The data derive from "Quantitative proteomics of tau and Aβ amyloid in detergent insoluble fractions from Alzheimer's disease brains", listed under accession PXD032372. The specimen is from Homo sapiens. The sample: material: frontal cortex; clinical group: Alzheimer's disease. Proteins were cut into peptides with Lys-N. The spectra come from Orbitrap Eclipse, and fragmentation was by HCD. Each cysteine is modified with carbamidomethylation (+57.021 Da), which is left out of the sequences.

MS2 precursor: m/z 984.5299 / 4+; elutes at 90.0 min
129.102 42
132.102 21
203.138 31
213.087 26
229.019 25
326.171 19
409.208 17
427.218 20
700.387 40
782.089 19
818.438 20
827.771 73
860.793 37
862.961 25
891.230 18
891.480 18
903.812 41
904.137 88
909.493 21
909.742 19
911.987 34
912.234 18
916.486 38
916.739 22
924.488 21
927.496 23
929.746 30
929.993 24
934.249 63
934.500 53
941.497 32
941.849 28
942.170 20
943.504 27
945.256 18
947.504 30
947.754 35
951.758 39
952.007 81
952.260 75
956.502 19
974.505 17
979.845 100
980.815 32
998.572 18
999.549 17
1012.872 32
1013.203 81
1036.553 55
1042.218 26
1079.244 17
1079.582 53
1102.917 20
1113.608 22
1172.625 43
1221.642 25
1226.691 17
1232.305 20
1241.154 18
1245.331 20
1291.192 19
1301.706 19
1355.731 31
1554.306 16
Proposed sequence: KIHEEEVRELQEQLARQQVHVELDVAKPDLTAAL, 90%
Mods: none | Monoisotopic mass: 3934.0912 Da | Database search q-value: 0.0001 | Source protein: Glial fibrillary acidic protein (GFAP, P14136) | Position in protein: 202-235 | Organism: Homo sapiens | Neutral mass: 3934.090 Da | Order taken from the database: K1-L10, Q11-V19, P28-A32
Ions assigned: {"132.102": "y1", "203.138": "y2", "326.171": "int(PDL)", "427.218": "int(PDLT)", "700.387": "y7", "782.089": "b19^3", "827.771": "b20^3", "860.793": "b21^3", "891.480": "y24^3", "903.812": "b22^3", "941.497": "b23^3", "979.845": "b24^3", "998.572": "y10", "1012.872": "b25^3", "1013.203": "b25^3+i", "1036.553": "b26^3", "1079.244": "b27^3", "1079.582": "b27^3+i", "1113.608": "y11", "1172.625": "b19^2", "1226.691": "y12", "1241.154": "b20^2", "1355.731": "y13", "1554.306": "b26^2"}